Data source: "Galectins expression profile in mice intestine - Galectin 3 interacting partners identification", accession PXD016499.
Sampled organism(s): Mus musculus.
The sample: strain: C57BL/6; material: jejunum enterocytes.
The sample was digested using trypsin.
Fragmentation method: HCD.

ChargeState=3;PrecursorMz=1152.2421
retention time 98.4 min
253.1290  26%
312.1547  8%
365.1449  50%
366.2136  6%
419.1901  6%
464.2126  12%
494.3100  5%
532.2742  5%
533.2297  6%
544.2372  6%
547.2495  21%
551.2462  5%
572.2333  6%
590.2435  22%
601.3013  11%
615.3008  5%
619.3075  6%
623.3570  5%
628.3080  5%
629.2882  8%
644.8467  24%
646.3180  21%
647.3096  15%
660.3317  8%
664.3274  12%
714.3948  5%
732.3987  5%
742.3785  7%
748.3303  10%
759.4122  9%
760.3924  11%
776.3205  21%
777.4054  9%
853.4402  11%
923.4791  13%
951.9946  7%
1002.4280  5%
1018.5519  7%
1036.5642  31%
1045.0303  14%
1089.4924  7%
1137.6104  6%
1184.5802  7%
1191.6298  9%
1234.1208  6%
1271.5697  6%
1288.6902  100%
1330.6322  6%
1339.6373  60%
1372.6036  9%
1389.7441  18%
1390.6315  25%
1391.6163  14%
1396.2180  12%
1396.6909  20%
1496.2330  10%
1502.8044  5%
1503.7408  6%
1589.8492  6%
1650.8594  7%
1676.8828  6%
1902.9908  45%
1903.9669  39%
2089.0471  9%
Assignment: SNYVSLLPDVYDWPESSLTPPQITEEKLPH - 99%
Mods: none | Theoretical neutral mass: 3453.6980 Da | Precursor error: +1.9 ppm | Share of listed intensity explained: 64% | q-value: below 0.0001 | Source protein: NAD-dependent malic enzyme, mitochondrial (Me2, Q99KE1) | Location: 560-589
Interpreted peaks:
253.1290  26% y2
312.1547  8% int(PDV)
365.1449  50% b3
366.2136  6% y3
419.1901  6% ?
464.2126  12% b4
494.3100  5% y4
532.2742  5% ?
533.2297  6% b5-H2O
544.2372  6% ?
547.2495  21% ?
551.2462  5% b5
572.2333  6% ?
590.2435  22% int(PDVYD)
601.3013  11% ?
615.3008  5% int(PESSLT)
619.3075  6% ?
623.3570  5% y5
628.3080  5% ?
629.2882  8% ?
644.8467  24% y11++
646.3180  21% b6-H2O
647.3096  15% b6-NH3
660.3317  8% ?
664.3274  12% b6
714.3948  5% ?
732.3987  5% ?
742.3785  7% ?
748.3303  10% ?
759.4122  9% b7-H2O
760.3924  11% b7-NH3
776.3205  21% int(PDVYDW)
777.4054  9% b7
853.4402  11% y7
923.4791  13% ?
951.9946  7% y17++
1002.4280  5% ?
1018.5519  7% ?
1036.5642  31% ?
1045.0303  14% y18++
1089.4924  7% ?
1137.6104  6% ?
1184.5802  7% ?
1191.6298  9% y10
1234.1208  6% ?
1271.5697  6% ?
1288.6902  100% y11
1330.6322  6% y23-H2O++
1339.6373  60% y23++
1372.6036  9% ?
1389.7441  18% y12
1390.6315  25% ?
1391.6163  14% ?
1396.2180  12% ?
1396.6909  20% ?
1496.2330  10% y26++
1502.8044  5% y13
1503.7408  6% ?
1589.8492  6% y14
1650.8594  7% ?
1676.8828  6% y15
1902.9908  45% y17
1903.9669  39% ?
2089.0471  9% y18